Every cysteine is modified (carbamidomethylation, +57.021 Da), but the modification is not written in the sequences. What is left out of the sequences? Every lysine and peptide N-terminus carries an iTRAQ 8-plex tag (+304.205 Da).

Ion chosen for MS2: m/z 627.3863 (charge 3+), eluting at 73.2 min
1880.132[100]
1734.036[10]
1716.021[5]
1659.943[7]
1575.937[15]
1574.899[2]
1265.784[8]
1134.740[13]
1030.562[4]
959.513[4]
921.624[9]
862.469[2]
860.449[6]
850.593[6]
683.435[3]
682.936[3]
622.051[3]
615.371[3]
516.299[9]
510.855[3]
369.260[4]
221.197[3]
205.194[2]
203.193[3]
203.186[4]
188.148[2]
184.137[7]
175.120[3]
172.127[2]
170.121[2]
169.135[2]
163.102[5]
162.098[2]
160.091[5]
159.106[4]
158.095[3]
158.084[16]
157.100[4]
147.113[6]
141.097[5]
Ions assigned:
- y1-17, 158.10
- y1, 175.12
- b1^2+, 369.26
- b4^2+, 510.86
- y4, 516.30
- y5, 615.37
- b7^2+, 682.94
- b7^2+ iso1, 683.44
- b2, 850.59
- y7, 860.45
- b3, 921.62
- y8, 959.51
- y9, 1030.56
- b5, 1134.74
- b6, 1265.78
- precursor, 1880.13
Peptide call: KLAVNMVPFPR
Confidence in the match: 0.99
PTMs: only the fixed ones
Chemical formula: C73[13C]14H146N22[15N]2O19S
Mass error: +2.3 ppm
Matched intensity: 60%
Precursor neutral mass: 1879.137 Da
Order taken from the database: P8-P10

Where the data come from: The sample analysed here came from Mus musculus. Digestion was done with trypsin. Spectrometer: 5800 TOF/TOF.